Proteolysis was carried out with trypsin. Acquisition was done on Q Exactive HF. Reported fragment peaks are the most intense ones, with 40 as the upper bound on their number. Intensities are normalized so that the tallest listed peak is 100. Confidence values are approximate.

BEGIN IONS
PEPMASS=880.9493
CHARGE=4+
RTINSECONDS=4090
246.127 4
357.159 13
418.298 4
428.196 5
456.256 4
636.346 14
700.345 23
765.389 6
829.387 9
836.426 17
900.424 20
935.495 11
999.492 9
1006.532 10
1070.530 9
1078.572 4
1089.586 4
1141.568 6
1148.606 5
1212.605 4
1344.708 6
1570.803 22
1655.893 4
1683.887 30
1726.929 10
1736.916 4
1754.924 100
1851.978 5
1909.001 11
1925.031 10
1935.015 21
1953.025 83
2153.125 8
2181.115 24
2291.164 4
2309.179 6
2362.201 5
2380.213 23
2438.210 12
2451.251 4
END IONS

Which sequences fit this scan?
  (tmtpro)-LGAEEERPGTPELAPTPMQAAAVAEPM(ox)PSPR, very high

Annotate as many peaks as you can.
b14 (1754.924), b16 (1953.025), b13 (1683.887), b18 (2181.115), b20 (2380.213), y6 (700.345), b12 (1570.803), b16-18 (1935.015), y8 (900.424), y8-64 (836.426), y6-64 (636.346), internal PMQ (357.159), y9-64 (935.495), y10-64 (1006.532), a14 (1726.929), a16 (1925.031), y9 (999.492), y7 (829.387), y10 (1070.530), a18 (2153.125), y7-64 (765.389), b10 (1344.708), y11 (1141.568), b19 (2309.179), b15 (1851.978), y12-64 (1148.606), b20-18 (2362.201), internal PMQA (428.196), y4 (456.256), b21 (2451.251), a13 (1655.893), y12 (1212.605), b7 (1089.586), b14-18 (1736.916), b1 (418.298), b19-18 (2291.164)

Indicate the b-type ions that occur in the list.
b1, b7, b10, b12, b13, b14, b15, b16, b18, b19, b20 and b21.

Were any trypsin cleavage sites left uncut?
No, none.

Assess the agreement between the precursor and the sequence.
The theoretical value, m/z 880.9488, yields a relative error of +0.5 ppm.

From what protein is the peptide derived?
SH3 and multiple ankyrin repeat domains protein 3 (Shank3, Q9JLU4), residues 1226 to 1256; it is shared, with other genes numbering 1.